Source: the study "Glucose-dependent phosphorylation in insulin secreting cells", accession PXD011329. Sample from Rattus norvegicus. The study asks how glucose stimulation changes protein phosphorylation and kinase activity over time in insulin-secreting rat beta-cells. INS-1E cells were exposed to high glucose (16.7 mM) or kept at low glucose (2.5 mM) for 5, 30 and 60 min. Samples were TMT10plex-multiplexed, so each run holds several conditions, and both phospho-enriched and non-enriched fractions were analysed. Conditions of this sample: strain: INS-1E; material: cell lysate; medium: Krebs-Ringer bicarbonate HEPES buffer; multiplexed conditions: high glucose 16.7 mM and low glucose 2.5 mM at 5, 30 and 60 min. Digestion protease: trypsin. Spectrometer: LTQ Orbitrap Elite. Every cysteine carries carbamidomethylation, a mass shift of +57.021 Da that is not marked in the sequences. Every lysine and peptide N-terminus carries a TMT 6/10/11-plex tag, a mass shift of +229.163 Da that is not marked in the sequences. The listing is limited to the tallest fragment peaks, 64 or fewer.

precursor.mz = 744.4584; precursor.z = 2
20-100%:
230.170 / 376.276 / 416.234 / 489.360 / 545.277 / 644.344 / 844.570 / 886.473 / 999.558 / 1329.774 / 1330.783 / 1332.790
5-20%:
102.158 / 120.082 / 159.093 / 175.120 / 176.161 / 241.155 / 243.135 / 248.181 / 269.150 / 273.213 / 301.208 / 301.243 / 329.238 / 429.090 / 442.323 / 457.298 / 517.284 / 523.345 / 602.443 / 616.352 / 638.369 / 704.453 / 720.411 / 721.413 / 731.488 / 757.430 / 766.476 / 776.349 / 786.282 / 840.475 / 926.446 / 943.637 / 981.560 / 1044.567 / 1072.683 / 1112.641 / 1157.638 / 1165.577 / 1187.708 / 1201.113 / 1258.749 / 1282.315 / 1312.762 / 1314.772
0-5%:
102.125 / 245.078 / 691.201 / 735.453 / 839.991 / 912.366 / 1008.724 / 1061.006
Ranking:
1. ADEVLEILK (prob. 99%)
Modifications: only the fixed ones
Monoisotopic mass: 1486.9012 Da
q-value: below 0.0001
Neutral mass: 1486.902 Da
Assigned peaks:
- 230.170: intact tag
- 243.135: int. LE
- 245.078: int. DE
- 273.213: a1
- 301.208: b1
- 376.276: y1
- 416.234: b2
- 489.360: y2
- 517.284: a3
- 545.277: b3
- 602.443: y3
- 616.352: a4
- 644.344: b4
- 731.488: y4
- 735.453: prec-18(2+)
- 757.430: b5
- 844.570: y5
- 886.473: b6
- 943.637: y6
- 999.558: b7
- 1072.683: y7
- 1112.641: b8
- 1187.708: y8